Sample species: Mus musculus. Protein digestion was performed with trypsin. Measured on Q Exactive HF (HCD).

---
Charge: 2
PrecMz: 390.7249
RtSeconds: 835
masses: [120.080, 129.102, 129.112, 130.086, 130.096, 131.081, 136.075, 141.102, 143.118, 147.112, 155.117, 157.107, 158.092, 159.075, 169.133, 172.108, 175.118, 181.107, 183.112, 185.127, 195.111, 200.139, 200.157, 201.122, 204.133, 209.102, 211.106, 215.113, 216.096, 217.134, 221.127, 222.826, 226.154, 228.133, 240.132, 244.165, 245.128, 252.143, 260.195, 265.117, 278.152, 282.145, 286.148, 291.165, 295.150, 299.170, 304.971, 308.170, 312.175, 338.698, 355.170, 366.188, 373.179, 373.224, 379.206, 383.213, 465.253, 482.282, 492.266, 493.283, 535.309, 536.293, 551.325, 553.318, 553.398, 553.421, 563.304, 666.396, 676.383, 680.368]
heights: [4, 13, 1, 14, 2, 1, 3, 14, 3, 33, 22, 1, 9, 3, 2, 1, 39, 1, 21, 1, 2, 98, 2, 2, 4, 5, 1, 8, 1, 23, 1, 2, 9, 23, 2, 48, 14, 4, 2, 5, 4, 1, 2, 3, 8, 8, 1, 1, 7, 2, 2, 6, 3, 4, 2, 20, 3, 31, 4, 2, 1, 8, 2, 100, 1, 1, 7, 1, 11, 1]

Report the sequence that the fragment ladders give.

With a charge of 2+, the precursor at m/z 390.7249 amounts to 779.435 Da as a neutral molecule.

The y series is read from the C-terminus and starts from water plus a proton (19.018):
y1 175.118: +156.100 = R
y2 312.175: +137.057 = H
y3 383.213: +71.038 = A
y4 482.282: +99.069 = V
y5 553.318: +71.036 = A
y6 666.396: +113.078 = L/I
Mass difference, last y ion to MH+: 114.05 = N

Reading from the N-terminal end, the b series starts at a proton (1.007):
b2 228.133: +227.126 = a gap, perhaps A + R, or L/I + N, or Q + V
b3 299.170: +71.037 = A

matched_peptide = NIAVAHR; calculated_mass = 779.440 Da. The mass differences alone cannot distinguish L from I.

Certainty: 0.99
What each peak is:
- 553.318: y5
- 200.139: a2
- 175.118: y1
- 482.282: y4
- 228.133: b2
- 383.213: y3
- 158.092: y1-NH3
- 295.150: y2-NH3
- 299.170: b3
- 536.293: y5-NH3
- 312.175: y2
- 366.188: y3-NH3
- 209.102: int(AH)
- 465.253: y4-NH3
- 379.206: int(AVAH)
- 181.107: int(AH-CO)
- 211.106: b2-NH3
- 129.112: imm. R
- 308.170: int(VAH)
- 185.127: int(IA)
- 282.145: b3-NH3
- 157.107: y1-H2O
- 666.396: y6